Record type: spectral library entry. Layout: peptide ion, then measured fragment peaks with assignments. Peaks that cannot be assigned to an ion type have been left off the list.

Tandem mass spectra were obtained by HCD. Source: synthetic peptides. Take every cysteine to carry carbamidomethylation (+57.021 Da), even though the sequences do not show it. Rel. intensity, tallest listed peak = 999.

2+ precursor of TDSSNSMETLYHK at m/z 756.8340
• moz:110.071; intensity:511; ann:Imm-H
• moz:129.102; intensity:266; ann:y1-H2O
• moz:130.086; intensity:237; ann:y1-NH3
• moz:147.112; intensity:306; ann:y1
• moz:189.087; intensity:393; ann:a2
• moz:217.081; intensity:999; ann:b2
• moz:284.172; intensity:850; ann:y2
• moz:286.102; intensity:254; ann:b3-H2O
• moz:289.116; intensity:211; ann:int(SSN)
• moz:304.112; intensity:245; ann:b3
• moz:373.134; intensity:294; ann:b4-H2O
• moz:447.236; intensity:574; ann:y3
• moz:648.798; intensity:225; ann:y11++
• moz:661.367; intensity:555; ann:y5
• moz:748.325; intensity:267; ann:prec-NH3++
• moz:903.434; intensity:258; ann:y7-H2O
• moz:904.443; intensity:259; ann:y7-H2O isotope
• moz:921.448; intensity:661; ann:y7
• moz:1008.480; intensity:768; ann:y8
• moz:1122.523; intensity:667; ann:y9
• moz:1209.557; intensity:549; ann:y10
• moz:1296.603; intensity:326; ann:y11
How sure: 99%